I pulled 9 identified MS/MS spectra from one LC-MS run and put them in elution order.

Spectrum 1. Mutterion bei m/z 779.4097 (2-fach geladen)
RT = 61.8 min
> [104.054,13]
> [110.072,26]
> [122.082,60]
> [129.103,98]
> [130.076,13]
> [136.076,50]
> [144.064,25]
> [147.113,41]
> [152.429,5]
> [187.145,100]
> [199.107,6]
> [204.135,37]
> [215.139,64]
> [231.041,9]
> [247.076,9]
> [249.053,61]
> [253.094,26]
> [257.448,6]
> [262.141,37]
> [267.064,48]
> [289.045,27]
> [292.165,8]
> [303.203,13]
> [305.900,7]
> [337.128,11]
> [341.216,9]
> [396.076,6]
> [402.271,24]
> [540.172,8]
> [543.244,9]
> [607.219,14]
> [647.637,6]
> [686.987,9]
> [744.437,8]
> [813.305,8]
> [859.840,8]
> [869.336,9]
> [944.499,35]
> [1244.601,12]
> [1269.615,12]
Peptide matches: {"TIVDNAGEEGAVVVGK": "strong, 90%"}
Protein's organism: Paramecium tetraurelia
Assignments:
147.113 → y1+
204.135 → y2+
303.203 → y3+
402.271 → y4+
944.499 → y10+
1244.601 → y13+
215.139 → b2+
129.103 → y1-H2O+
187.145 → a2+

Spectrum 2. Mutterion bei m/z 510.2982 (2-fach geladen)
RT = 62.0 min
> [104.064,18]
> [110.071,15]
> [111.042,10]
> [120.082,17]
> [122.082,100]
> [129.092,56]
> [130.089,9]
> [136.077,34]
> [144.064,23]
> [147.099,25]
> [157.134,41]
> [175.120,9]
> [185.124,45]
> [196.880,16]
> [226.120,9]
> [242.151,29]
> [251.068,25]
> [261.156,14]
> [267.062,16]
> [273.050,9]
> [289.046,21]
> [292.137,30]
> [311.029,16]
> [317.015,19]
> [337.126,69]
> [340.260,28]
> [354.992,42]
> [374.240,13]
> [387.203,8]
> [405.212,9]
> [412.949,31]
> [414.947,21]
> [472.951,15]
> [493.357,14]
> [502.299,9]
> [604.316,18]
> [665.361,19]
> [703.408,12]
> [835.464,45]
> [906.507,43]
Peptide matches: {"IAGLYQINK": "very strong, 99%"}
Protein's organism: Paramecium tetraurelia
Assignments:
261.156 → y2+
374.240 → y3+
502.299 → y4+
665.361 → y5+
835.464 → y7+
906.507 → y8+
242.151 → b3+
157.134 → a2+
405.212 → int. LYQ
136.077 → immonium Y

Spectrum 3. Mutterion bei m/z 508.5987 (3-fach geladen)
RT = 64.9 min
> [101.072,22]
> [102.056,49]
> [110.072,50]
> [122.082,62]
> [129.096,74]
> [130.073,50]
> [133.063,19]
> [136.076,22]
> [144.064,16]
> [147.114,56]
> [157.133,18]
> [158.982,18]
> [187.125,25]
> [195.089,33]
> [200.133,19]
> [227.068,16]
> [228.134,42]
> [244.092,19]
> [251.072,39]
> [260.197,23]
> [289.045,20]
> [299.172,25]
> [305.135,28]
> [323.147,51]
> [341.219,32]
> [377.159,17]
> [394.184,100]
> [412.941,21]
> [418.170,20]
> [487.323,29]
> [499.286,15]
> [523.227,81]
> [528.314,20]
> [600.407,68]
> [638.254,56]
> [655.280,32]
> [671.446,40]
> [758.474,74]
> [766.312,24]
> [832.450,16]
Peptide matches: {"HGQAEDQSALNLIK": "very strong, 99%"}
Assignments:
147.114 → y1+
260.197 → y2+
487.323 → y4+
600.407 → y5+
671.446 → y6+
758.474 → y7+
195.089 → b2+
323.147 → b3+
394.184 → b4+
523.227 → b5+
638.254 → b6+
766.312 → b7+
305.135 → b3-H2O+
377.159 → b4-NH3+
418.170 → b8-H2O++
228.134 → int. LN
244.092 → int. DQ
299.172 → int. ALN
341.219 → int. LNL
101.072 → immonium Q
102.056 → immonium E
110.072 → immonium H

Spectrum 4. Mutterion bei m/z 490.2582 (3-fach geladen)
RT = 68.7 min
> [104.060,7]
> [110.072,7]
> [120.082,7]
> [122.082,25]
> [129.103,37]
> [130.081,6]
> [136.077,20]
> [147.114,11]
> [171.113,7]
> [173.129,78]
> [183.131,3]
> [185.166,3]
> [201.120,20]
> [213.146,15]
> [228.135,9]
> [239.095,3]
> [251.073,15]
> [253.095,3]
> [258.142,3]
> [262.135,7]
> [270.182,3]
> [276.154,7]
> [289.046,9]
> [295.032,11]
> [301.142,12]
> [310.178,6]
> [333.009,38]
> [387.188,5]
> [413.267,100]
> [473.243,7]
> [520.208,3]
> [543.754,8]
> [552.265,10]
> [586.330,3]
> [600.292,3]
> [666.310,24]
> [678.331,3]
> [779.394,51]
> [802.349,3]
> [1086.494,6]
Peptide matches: {"IGVIGNLTHCDQAK": "strong, 90%"}
Assignments:
147.114 → y1+
802.349 → y7+
1086.494 → y10+
543.754 → y10++
600.292 → y11++
678.331 → y13++
171.113 → b2+
270.182 → b3+
129.103 → y1-H2O+
201.120 → y2-NH3+
110.072 → immonium H

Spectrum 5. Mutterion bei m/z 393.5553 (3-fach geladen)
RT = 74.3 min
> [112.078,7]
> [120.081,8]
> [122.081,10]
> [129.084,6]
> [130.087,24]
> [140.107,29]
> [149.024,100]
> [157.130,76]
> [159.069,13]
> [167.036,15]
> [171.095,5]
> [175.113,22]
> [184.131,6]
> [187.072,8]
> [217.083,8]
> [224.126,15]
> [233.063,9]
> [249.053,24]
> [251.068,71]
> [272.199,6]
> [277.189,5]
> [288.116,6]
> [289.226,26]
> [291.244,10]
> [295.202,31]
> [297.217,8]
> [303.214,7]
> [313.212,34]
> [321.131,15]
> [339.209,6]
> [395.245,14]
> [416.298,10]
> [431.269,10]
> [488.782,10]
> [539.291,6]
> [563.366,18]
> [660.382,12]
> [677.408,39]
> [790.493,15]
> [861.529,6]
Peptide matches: {"TTDALNFLKR": "very strong, 99%"}
Protein's organism: Paramecium tetraurelia
Assignments:
303.214 → y2+
416.298 → y3+
563.366 → y4+
677.408 → y5+
339.209 → y5++
790.493 → y6+
861.529 → y7+
431.269 → y7++
488.782 → y8++
660.382 → y5-NH3+
120.081 → immonium F

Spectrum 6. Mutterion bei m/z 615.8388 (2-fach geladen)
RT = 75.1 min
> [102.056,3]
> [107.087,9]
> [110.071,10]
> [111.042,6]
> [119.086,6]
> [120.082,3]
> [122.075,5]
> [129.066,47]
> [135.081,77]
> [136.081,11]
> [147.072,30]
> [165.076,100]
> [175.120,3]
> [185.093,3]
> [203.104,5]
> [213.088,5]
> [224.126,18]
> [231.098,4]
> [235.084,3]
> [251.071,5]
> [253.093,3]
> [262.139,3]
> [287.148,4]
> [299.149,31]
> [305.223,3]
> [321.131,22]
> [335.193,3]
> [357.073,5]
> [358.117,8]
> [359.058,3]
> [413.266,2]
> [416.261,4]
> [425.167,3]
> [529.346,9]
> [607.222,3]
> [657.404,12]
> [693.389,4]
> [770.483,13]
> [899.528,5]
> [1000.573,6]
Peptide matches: {"ETTELQIQLR": "strong, 90%"}
Assignments:
175.120 → y1+
416.261 → y3+
529.346 → y4+
657.404 → y5+
770.483 → y6+
899.528 → y7+
1000.573 → y8+
231.098 → b2+
213.088 → b2-H2O+
102.056 → a1+
203.104 → a2+

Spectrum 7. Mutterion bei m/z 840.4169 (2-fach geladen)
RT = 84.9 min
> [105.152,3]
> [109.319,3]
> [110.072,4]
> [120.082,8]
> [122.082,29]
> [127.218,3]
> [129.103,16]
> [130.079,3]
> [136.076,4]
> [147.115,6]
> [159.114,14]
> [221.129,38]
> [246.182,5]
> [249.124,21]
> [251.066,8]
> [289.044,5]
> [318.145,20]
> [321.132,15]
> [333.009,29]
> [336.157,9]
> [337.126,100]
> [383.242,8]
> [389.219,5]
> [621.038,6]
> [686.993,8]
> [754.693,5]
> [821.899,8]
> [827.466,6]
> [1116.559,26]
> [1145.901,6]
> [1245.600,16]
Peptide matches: {"TFSVESDSPSFLHVK": "very strong, 99%"}
Protein's organism: Paramecium tetraurelia
Assignments:
147.115 → y1+
246.182 → y2+
383.242 → y3+
827.466 → y7+
1116.559 → y10+
1245.600 → y11+
249.124 → b2+
336.157 → b3+
129.103 → y1-H2O+
318.145 → b3-H2O+
221.129 → a2+
110.072 → immonium H
120.082 → immonium F

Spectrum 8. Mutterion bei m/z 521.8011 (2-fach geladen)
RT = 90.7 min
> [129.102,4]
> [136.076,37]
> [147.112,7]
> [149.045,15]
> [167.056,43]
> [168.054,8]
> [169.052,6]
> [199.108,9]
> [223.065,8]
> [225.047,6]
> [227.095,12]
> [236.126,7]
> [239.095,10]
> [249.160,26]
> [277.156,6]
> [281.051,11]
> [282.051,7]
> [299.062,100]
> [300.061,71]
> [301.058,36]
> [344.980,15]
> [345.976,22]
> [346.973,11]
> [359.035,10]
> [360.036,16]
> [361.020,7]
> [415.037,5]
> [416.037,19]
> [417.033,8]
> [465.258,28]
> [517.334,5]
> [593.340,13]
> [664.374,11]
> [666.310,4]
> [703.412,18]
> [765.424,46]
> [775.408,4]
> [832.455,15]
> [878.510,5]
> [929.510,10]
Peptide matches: {"IPEWASIVK": "strong, 90%"}
Assignments:
147.112 → y1+
517.334 → y5+
703.412 → y6+
832.455 → y7+
929.510 → y8+
465.258 → y8++
129.102 → y1-H2O+

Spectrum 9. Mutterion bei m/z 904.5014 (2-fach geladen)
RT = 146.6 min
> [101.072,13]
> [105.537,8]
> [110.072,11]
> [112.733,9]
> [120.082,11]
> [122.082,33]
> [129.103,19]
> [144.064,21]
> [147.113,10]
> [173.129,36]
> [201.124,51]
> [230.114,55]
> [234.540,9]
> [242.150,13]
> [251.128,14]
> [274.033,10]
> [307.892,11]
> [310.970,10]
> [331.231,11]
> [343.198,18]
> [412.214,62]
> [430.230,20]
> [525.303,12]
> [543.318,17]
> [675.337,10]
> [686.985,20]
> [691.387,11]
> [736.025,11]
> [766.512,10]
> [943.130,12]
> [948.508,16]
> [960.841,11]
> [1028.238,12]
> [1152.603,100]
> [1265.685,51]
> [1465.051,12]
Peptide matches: {"SITQLLGFFNQEVLAK": "strong, 90%"}
Protein's organism: Paramecium tetraurelia
Assignments:
147.113 → y1+
331.231 → y3+
948.508 → y8+
1152.603 → y10+
1265.685 → y11+
201.124 → b2+
430.230 → b4+
543.318 → b5+
129.103 → y1-H2O+
412.214 → b4-H2O+
525.303 → b5-H2O+
173.129 → a2+
230.114 → int. TQ
242.150 → int. QL
343.198 → int. ITQ
101.072 → immonium Q
120.082 → immonium F

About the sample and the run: Source species: Paramecium tetraurelia. The study examines the role of the Spt4-Spt5 elongation complex in germline non-coding transcription during meiosis in Paramecium tetraurelia. Cells expressing 3xFLAG-tagged Spt4mB or Spt5m, and control cells, were harvested at the start of the sexual cycle, and anti-FLAG pull-downs were analysed by mass spectrometry to identify interacting proteins. Recorded for this sample: material: whole-cell extract; time: beginning of sexual cycle (meiosis); medium: WGP medium, then starved; extract: anti-FLAG immunoprecipitate. Protein cleavage by trypsin. MS/MS acquired on Q Exactive.